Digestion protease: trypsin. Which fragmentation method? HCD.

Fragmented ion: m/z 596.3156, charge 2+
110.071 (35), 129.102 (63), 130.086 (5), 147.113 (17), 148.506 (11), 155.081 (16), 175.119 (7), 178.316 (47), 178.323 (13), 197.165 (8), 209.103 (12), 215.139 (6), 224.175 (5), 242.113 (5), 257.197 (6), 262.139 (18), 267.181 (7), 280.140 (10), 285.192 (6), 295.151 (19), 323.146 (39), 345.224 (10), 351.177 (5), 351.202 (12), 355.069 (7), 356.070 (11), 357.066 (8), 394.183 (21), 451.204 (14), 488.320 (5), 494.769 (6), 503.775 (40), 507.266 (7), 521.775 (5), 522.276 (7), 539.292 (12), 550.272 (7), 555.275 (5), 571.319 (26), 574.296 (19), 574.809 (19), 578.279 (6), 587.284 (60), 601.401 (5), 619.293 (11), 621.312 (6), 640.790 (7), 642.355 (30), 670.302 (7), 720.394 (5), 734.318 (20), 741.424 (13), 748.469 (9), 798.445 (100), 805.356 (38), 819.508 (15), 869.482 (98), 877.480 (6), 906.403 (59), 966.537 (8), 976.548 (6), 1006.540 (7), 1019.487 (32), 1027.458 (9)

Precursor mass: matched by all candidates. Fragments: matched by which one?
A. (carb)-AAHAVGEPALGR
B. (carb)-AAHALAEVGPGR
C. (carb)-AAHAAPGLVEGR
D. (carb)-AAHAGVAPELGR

D, sequence (carb)-AAHAGVAPELGR. The matched b and y ions number 11 for A, 9 for B, 9 for C and 15 for D.

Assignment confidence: probable, 85%
Peak labels: 110.07: imm(H), 175.12: y1, 209.10: internal AH, 280.14: internal AHA, 295.15: a3, 323.15: b3, 345.22: y3, 394.18: b4, 451.20: b5, 494.77: y10-H2O 2+, 503.78: y10 2+, 522.28: a6, 539.29: y11 2+, 550.27: b6, 571.32: y5, 621.31: b7, 642.36: y6, 741.42: y7, 798.45: y8, 869.48: y9, 1006.54: y10